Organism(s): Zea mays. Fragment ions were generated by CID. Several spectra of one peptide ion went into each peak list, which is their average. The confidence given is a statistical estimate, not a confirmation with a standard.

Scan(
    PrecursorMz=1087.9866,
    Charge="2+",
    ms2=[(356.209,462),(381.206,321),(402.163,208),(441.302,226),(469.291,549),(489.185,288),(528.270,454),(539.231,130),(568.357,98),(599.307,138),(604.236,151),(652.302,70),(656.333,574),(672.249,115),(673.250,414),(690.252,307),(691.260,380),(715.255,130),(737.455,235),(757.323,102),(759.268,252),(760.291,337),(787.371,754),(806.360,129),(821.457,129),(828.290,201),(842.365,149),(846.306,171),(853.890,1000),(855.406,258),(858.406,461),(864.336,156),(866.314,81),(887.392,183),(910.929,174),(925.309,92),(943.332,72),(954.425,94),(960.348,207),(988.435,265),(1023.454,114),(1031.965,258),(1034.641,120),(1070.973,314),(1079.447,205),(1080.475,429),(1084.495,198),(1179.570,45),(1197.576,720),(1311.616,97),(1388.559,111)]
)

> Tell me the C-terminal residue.
Residue: lysine (K).

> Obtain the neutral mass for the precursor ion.
The value is 2173.959 Da, the product of (m/z − 1.00728) and 2.

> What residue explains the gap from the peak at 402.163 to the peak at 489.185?
Delta = 87.022; match: serine (S) (residue mass 87.032).

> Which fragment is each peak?
y3 +FSK = 381.206 | y4 +F = 528.270 | y5 +A = 599.307 | y6 +G = 656.333 | y7 +M = 787.371 | y8 +A = 858.406 | y11 +PLE = 1197.576 | y12 +N = 1311.616 | y17++ = 887.392 | b4 = 402.163 | b5 +S = 489.185 | b7 +NS = 690.252 | b9 +SS = 864.336 | b14 = 1388.559 | y11-H2O = 1179.570 | b7-H2O = 672.249 | b8-H2O = 759.268 | b9-H2O = 846.306 | b10-H2O = 960.348 | prec-NH3++ = 1079.447

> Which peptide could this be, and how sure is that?
(ac)-ASSNSNSSSNPLEAMGAFFSK (near certain)

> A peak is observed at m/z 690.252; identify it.
m/z 690.252, ion b7, the first 7 residues (ASSNSNS), charge 1+.

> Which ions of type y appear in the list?
y3, y4, y5, y6, y7, y8, y11, y12 and y17.

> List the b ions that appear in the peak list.
b4, b5, b7, b9 and b14.